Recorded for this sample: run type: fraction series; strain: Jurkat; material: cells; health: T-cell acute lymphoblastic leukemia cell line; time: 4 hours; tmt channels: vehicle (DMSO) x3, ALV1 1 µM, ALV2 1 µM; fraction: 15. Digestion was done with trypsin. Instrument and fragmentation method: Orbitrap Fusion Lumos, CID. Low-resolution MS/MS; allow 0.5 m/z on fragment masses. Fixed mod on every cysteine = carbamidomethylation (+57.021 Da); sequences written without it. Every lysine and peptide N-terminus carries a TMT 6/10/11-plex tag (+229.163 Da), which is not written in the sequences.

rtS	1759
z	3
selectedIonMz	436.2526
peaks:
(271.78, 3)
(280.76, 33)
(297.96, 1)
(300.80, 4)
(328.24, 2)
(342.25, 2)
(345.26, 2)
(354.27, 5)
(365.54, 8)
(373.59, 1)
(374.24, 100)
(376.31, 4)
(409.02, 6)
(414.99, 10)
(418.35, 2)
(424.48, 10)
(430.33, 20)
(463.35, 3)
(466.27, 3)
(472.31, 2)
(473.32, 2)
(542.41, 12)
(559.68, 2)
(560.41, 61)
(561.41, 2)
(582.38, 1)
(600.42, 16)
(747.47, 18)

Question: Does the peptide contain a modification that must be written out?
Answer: Yes - oxidation on M4.

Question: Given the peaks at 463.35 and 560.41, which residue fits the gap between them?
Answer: That is a gap of 97.06, so it matches proline (P) (residue mass 97.05).

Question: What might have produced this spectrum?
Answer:
- LEQM(+15.99)PSK (firm)

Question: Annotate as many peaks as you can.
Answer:
y(1)	376.31
y(2)	463.35
y(3)	560.41
y(3)++	280.76
y(4)++	354.27
y(5)++	418.35
b(2)	472.31
b(3)	600.42
b(3)++	300.80
b(4)	747.47
b(4)++	374.24
b(6)++	466.27
y(3)-H2O	542.41
precursor-H2O+++	430.33
y(3) iso1	561.41

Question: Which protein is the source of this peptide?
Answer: Poly [ADP-ribose] polymerase 1 (PARP1, P09874), residues 601 to 607.

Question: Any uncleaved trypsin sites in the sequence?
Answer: The peptide contains none.

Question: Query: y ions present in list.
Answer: y1, y2, y3, y4 and y5.

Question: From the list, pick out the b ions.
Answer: b2, b3, b4 and b6.